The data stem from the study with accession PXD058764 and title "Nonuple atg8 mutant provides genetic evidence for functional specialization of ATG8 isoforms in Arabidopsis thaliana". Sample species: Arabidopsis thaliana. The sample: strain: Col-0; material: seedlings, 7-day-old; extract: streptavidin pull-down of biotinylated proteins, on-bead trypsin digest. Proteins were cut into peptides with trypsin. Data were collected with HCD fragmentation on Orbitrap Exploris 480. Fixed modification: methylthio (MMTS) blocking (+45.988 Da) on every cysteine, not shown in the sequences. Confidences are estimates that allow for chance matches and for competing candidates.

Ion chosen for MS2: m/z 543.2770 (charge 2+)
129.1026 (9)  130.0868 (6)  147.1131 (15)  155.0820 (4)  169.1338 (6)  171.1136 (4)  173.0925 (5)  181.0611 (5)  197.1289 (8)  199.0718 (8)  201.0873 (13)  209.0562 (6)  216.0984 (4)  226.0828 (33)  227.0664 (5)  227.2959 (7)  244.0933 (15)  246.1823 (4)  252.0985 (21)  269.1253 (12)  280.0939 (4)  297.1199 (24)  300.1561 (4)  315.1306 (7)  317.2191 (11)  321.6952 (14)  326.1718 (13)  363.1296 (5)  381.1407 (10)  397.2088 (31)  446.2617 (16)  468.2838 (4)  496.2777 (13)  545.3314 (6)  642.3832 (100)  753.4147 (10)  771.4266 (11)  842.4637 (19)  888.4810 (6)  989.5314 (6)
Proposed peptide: ENAEPVEAVK - secure
Mods: none | Molecular formula: C46H76N12O18 | Explained intensity: 81% | Bond coverage: 8 of 9 | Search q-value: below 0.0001 | Measured neutral mass: 1084.539 Da | Order taken from the database: E1-N2
Assignments: [(129.1026, "y1-18"), (130.0868, "y1-17"), (147.1131, "y1"), (169.1338, "int PV-28"), (171.1136, "int AV"), (173.0925, "int AE-28"), (197.1289, "int PV"), (201.0873, "int AE"), (216.0984, "a2"), (226.0828, "b2-18"), (227.0664, "b2-17"), (244.0933, "b2"), (246.1823, "y2"), (297.1199, "b3-18"), (300.1561, "int VEA"), (315.1306, "b3"), (317.2191, "y3"), (321.6952, "y6(2+)"), (326.1718, "int EPV"), (397.2088, "int AEPV"), (446.2617, "y4"), (496.2777, "int PVEAV"), (545.3314, "y5"), (642.3832, "y6"), (753.4147, "y7-18"), (771.4266, "y7"), (842.4637, "y8")]